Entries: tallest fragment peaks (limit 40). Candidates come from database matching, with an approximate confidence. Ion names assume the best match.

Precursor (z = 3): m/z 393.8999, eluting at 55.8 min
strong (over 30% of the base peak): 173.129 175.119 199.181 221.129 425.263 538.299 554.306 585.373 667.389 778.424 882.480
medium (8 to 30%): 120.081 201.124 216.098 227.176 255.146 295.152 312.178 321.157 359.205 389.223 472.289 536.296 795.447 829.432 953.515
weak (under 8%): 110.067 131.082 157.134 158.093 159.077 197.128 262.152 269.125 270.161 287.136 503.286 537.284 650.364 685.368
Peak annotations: 131.082 is int. AS-28, 158.093 is y1-17, 159.077 is int. AS, 175.119 is y1, 199.181 is a2, 216.098 is int. SQ, 227.176 is b2, 269.125 is int. ASQ-18, 287.136 is int. ASQ, 295.152 is y2-17, 312.178 is y2, 389.223 is y6-18(2+), 425.263 is y3, 503.286 is b9(2+), 536.296 is y4-18, 537.284 is y4-17, 554.306 is y4, 650.364 is y5-17, 667.389 is y5, 778.424 is y6-17, 795.447 is y6, 882.480 is y7, 953.515 is y8
Peptide: LIASQLELHR - 0.99
Theoretical neutral mass: 1178.6772 Da | Precursor error: +0.6 ppm | From protein: Proteasome subunit beta (g.23114, A0A1B6H327) | Location: 97-106 | Neutral mass: 1178.678 Da

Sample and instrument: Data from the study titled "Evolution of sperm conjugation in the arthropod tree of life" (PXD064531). Experimental condition: organism: Cuerna striata; material: spermatostyles (pooled from several males); extract: SDS-PAGE gel slice, in-gel tryptic digest; fraction: gel slice 3. Enzyme used for proteolysis: trypsin. The mass spectrometer used for acquisition was Orbitrap Fusion Lumos.